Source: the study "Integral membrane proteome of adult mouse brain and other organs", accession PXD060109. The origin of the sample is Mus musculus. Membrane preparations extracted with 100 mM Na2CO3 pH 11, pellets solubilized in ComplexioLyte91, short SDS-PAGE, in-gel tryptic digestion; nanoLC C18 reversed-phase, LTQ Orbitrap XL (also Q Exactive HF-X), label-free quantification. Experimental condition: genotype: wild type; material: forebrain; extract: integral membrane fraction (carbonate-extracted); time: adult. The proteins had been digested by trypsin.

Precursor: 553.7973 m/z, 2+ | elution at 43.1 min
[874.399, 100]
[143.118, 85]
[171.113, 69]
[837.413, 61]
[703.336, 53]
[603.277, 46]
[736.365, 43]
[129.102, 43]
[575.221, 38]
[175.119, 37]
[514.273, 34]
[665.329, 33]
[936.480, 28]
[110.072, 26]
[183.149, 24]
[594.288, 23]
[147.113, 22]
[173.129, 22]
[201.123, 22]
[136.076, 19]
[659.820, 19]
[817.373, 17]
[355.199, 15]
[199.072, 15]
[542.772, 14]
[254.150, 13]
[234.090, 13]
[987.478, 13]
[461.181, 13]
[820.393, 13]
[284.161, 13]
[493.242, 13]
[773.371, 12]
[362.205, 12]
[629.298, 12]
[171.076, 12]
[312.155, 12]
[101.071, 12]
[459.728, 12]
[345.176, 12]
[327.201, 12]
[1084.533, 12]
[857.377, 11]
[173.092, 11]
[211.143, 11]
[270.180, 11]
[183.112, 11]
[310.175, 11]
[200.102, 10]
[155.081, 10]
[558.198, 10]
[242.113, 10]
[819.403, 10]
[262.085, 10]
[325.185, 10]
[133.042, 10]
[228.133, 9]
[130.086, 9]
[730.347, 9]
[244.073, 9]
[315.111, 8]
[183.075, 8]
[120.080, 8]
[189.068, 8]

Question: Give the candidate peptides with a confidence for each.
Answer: AVVTAATMQSK [secure, 99%]

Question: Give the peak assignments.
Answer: 101.071: Q immonium | 129.102: y1-H2O | 130.086: y1-NH3 | 143.118: a2 | 147.113: y1 | 171.113: b2 | 270.180: b3 | 345.176: y3-NH3 | 362.205: y3 | 493.242: y4 | 594.288: y5 | 665.329: y6 | 736.365: y7 | 819.403: y8-H2O | 820.393: y8-NH3 | 837.413: y8 | 936.480: y9

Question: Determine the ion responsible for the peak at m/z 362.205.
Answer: mz=362.205; ion=y3; description=the last 3 residues (QSK), charge 1+

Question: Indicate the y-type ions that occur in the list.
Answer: y1, y3, y4, y5, y6, y7, y8 and y9.